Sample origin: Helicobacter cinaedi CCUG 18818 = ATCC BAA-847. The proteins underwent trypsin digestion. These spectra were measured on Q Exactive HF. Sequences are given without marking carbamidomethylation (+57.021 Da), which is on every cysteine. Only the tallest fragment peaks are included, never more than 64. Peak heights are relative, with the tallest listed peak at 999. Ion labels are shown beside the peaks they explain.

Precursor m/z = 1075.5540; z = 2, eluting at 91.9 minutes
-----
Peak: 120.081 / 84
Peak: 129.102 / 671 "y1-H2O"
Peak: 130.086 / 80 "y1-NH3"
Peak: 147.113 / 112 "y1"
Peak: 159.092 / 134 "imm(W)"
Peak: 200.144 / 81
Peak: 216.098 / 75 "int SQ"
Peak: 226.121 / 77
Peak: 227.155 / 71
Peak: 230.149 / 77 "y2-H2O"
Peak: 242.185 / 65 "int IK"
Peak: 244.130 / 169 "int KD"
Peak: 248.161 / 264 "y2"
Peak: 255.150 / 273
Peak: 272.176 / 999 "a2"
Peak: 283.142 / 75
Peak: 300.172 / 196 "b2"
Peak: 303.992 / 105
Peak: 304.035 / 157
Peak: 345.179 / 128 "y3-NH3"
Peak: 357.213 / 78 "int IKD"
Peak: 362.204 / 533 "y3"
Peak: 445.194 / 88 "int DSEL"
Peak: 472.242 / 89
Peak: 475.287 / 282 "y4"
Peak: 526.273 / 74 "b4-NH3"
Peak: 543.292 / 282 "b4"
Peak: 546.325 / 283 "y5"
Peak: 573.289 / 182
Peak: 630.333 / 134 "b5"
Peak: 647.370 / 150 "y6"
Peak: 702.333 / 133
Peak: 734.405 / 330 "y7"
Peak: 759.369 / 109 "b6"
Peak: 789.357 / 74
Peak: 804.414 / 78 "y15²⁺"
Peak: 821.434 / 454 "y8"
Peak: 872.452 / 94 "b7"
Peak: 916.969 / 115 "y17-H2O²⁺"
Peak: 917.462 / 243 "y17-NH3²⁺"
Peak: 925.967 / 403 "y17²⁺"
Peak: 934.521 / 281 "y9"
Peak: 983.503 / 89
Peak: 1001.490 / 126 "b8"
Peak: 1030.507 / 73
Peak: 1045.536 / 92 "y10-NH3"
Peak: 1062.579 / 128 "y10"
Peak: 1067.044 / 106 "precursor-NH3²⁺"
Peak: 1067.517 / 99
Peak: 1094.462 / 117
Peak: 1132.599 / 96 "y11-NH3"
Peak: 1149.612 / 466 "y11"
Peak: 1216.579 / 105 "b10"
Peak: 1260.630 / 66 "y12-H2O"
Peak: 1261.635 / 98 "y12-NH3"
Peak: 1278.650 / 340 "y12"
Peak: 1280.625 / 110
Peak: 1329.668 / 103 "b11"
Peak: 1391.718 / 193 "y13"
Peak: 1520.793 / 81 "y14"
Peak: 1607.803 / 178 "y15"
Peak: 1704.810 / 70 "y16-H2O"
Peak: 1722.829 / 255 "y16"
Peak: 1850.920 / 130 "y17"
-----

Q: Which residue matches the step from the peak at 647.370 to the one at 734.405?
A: Spacing 87.035 -> serine (S), residue mass 87.032.

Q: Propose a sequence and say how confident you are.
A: WIKDSELESQLSSTALNTK
Match probability: 99%

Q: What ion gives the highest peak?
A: The signal at m/z 272.176 is annotated a2: the first 2 residues (WI), charge 1+, minus CO.

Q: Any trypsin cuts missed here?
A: 1 missed, following K3.

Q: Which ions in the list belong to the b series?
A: b2, b4, b5, b6, b7, b8, b10 and b11.